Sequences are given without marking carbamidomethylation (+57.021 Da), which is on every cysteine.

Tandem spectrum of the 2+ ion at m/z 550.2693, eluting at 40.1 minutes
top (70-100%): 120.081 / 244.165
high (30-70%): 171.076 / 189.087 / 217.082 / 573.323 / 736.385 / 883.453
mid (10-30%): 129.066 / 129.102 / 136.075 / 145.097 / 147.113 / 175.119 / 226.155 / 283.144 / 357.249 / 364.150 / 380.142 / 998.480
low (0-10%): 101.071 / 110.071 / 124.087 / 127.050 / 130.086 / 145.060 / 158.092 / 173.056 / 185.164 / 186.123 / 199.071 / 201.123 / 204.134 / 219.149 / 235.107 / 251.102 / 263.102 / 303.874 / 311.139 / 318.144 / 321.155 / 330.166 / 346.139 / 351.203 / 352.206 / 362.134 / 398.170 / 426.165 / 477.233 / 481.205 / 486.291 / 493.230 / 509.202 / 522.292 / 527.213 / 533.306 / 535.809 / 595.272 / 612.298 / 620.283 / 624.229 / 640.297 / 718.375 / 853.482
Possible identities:
* TDFYSELPK (99%)
Modified residues: none | Elemental formula: C51H74N10O17 | Calculated mass: 1098.5233 Da | Intensity explained: 77% | Bond coverage: 8 of 8 | Observed mass: 1098.524 Da
What each peak is:
120.081 immonium F
129.102 y1-H2O
130.086 y1-NH3
136.075 immonium Y
147.113 y1
189.087 a2
199.071 b2-H2O
217.082 b2
226.155 y2-H2O
235.107 int. DF-CO
244.165 y2
251.102 int. YS
263.102 int. DF
283.144 int. FY-CO
311.139 int. FY
330.166 int. SEL
346.139 b3-H2O
357.249 y3
362.134 int. YSE-H2O
364.150 b3
380.142 int. YSE
398.170 int. FYS
426.165 int. DFY
486.291 y4
493.230 int. YSEL
509.202 b4-H2O
527.213 b4
573.323 y5
718.375 y6-H2O
736.385 y6
883.453 y7
998.480 y8

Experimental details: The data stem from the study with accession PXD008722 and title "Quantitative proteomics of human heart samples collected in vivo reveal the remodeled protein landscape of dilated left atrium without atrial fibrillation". Sample: Homo sapiens. The sample: material: right atrium biopsy; clinical group: mitral valve regurgitation; fraction: 1. Digestion enzyme: trypsin. How were the spectra acquired? On Q Exactive, using HCD.